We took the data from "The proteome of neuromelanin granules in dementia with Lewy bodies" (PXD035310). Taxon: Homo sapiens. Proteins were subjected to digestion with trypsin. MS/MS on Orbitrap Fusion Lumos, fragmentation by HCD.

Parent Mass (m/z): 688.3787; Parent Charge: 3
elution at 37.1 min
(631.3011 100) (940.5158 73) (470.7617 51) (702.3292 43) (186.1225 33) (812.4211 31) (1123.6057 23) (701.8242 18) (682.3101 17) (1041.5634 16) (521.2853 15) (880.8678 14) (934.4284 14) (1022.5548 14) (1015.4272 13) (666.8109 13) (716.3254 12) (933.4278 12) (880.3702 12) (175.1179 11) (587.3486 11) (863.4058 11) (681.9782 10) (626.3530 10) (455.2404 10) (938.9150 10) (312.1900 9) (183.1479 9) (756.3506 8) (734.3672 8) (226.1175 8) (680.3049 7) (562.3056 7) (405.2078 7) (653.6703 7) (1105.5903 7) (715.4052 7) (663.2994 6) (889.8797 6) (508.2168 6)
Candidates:
1) LK[Carbamidomethyl]EQGQAPITPQQGQALAK | 0.10
2) LKE[Carbamidomethyl]QGQAPITPQQGQALAK | 0.10
3) [Carbamidomethyl]-LKEQGQAPITPQQGQALAK | 0.05
4) none of these | 0.75
Neutral mass: 2062.114 Da
Fragment assignments (best match): 587.3486 y6, 715.4052 y7, 940.5158 y9, 470.7617 y9²⁺, 1041.5634 y10, 521.2853 y10²⁺, 626.3530 y12²⁺, 812.4211 b7, 455.2404 b8²⁺, 1022.5548 b9, 1123.6057 b10, 562.3056 b10²⁺, 1105.5903 b10-H2O, 312.1900 int PIT